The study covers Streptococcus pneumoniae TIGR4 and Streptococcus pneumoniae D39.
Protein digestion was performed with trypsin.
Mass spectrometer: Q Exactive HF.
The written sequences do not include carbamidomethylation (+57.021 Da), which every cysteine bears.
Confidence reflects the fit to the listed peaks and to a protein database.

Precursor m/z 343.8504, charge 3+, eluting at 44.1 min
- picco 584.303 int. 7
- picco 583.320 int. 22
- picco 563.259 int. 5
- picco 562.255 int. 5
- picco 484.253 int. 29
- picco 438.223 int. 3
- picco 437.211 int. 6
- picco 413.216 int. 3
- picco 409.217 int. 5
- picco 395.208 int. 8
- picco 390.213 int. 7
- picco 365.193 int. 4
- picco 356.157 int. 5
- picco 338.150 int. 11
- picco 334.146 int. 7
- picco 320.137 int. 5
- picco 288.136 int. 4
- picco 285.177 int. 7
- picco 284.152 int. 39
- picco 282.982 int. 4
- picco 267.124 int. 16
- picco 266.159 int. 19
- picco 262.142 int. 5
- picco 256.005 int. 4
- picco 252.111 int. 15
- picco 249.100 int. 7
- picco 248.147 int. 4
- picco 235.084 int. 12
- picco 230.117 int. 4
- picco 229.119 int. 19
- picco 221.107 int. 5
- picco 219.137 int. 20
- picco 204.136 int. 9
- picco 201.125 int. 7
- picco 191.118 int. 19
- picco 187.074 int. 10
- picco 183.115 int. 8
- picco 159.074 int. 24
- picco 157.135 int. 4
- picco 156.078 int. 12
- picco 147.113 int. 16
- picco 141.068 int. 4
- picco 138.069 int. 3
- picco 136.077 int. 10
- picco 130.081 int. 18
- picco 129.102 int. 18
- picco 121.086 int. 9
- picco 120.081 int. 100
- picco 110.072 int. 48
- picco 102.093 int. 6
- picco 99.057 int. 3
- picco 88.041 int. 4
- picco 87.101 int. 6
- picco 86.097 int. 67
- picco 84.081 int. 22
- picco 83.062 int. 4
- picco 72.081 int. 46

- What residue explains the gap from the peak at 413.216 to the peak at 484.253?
  Measured gap 71.037 versus residue mass 71.037: a match to alanine (A).

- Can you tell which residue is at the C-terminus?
  K = lysine.

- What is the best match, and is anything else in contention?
  LDAFVAEHK, high, 98%

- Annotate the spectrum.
  72.08: immonium V, 84.08: immonium K-NH3, 86.10: immonium L/I, 87.10: immonium L/I+i, 88.04: immonium D, 110.07: immonium H, 120.08: immonium F, 121.09: immonium F+i, 129.10: y1-H2O, 147.11: y1, 187.07: int(DA), 201.13: a2, 229.12: b2, 395.21: y3-H2O, 413.22: y3, 484.25: y4, 583.32: y5

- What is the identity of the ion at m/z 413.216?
  The ion at m/z 413.216 is y3, corresponding to the last 3 residues (EHK), charge 1+.

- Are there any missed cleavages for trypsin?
  No.